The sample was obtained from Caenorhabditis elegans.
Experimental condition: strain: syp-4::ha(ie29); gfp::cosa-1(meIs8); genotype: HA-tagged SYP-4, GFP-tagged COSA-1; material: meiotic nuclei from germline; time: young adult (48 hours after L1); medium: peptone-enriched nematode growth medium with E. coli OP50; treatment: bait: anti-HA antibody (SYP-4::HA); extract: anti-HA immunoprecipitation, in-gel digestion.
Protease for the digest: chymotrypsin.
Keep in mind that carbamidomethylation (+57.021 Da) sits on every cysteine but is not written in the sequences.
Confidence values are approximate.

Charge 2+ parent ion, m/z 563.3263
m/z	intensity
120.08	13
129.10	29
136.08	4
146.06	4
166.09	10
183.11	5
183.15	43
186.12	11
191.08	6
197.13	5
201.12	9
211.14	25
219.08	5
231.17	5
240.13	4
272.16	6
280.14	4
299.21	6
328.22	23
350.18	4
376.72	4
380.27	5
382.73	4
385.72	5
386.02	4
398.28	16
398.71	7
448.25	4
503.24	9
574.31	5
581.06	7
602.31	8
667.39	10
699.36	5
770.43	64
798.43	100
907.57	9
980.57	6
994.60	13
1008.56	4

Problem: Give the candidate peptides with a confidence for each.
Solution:
* MSAGRVPVPIV - 0.99

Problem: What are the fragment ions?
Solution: [(231.17, "y2"), (328.22, "y3"), (907.57, "y9"), (994.60, "y10"), (219.08, "b2"), (503.24, "b5"), (602.31, "b6"), (699.36, "b7"), (350.18, "b7 2+"), (798.43, "b8"), (448.25, "b9 2+"), (1008.56, "b10"), (191.08, "a2"), (574.31, "a6"), (770.43, "a8"), (980.57, "a10")]

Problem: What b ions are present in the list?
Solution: b2, b5, b6, b7, b8, b9 and b10.

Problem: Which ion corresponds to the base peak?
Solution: The ion b8 gives the peak at m/z 798.43; it corresponds to the first 8 residues (MSAGRVPV), charge 1+.